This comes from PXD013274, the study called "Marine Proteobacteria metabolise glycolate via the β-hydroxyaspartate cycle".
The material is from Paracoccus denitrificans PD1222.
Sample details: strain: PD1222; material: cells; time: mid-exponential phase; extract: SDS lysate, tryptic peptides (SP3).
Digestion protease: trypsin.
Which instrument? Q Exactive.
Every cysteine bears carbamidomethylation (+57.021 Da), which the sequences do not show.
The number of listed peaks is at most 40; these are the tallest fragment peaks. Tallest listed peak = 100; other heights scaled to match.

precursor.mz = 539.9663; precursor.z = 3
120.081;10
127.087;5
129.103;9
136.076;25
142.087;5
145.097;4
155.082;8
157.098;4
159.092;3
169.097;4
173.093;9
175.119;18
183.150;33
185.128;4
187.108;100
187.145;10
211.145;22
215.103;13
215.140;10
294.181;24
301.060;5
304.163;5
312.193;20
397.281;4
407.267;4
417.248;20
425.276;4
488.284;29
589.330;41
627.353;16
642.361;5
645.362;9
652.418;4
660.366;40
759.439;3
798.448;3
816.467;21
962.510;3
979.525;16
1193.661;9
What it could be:
  DVPLTIYGVATALER (99%)
Explained intensity: 90%
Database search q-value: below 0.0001
Source protein: Chitooligosaccharide deacetylase (Pden_3795, A1B8L7)
Order not fixed by the main ion series: D1-V2, P3-L4, T5-I6
Fragment assignments:
  187.11 a2
  589.33 y5
  660.37 y6
  183.15 internal-PL-CO
  488.28 y4
  136.08 imm(Y)
  294.18 internal-PLT-H2O
  211.15 internal-PL
  816.47 y8
  417.25 y3
  312.19 internal-PLT
  175.12 y1
  979.53 y9
  215.10 b2
  187.15 internal-LT-CO
  215.14 internal-LT
  645.36 y12-NH3(2+)
  173.09 internal-AT
  1193.66 y11
  129.10 internal-GV-CO
  155.08 internal-AT-H2O
  642.36 y6-H2O
  304.16 y2
  425.28 internal-PLTI
  157.10 internal-GV
  145.10 internal-AT-CO
  185.13 internal-AL
  759.44 y7
  798.45 y8-H2O
  962.51 y9-NH3